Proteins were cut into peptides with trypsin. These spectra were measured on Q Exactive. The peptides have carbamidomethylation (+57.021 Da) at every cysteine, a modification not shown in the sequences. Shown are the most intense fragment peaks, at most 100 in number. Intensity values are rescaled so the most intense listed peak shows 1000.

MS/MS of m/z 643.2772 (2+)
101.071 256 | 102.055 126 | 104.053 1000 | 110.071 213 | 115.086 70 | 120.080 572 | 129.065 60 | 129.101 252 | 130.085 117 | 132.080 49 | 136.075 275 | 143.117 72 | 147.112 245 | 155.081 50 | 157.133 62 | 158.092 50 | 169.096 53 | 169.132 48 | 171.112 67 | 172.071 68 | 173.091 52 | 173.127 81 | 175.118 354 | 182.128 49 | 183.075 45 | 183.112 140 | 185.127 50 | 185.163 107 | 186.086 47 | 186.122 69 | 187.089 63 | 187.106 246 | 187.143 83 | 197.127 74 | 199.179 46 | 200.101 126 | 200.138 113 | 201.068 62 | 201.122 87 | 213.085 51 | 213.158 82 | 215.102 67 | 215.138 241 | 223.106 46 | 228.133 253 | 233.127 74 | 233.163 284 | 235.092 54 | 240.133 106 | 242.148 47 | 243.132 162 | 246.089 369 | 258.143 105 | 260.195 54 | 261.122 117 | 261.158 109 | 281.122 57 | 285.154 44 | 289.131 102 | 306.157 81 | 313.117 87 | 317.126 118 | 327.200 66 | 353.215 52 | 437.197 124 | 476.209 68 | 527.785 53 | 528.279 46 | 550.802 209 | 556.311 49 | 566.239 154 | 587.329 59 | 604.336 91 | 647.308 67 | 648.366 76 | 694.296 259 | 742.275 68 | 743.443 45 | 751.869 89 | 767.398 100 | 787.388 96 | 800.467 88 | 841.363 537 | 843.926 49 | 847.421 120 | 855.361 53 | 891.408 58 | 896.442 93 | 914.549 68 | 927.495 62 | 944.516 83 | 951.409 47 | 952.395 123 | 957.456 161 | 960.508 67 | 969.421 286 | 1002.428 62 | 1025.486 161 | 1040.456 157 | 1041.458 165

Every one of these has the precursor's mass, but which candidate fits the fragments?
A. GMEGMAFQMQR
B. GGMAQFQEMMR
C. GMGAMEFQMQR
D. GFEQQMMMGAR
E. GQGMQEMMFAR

B, sequence GGMAQFQEMMR. b and y ions matched: 1 for A, 10 for B, 5 for C, 1 for D and 2 for E.

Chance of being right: 99%
Fragment matches: 175.118 -> y1 | 306.157 -> y2 | 437.197 -> y3 | 566.239 -> y4 | 694.296 -> y5 | 841.363 -> y6 | 969.421 -> y7 | 1040.456 -> y8 | 246.089 -> b3 | 317.126 -> b4 | 158.092 -> y1-NH3 | 289.131 -> y2-NH3 | 951.409 -> y7-H2O | 952.395 -> y7-NH3 | 476.209 -> y7-H2O 2+ | 101.071 -> imm(Q) | 102.055 -> imm(E) | 104.053 -> imm(M) | 120.080 -> imm(F) | 1041.458 -> y8 13C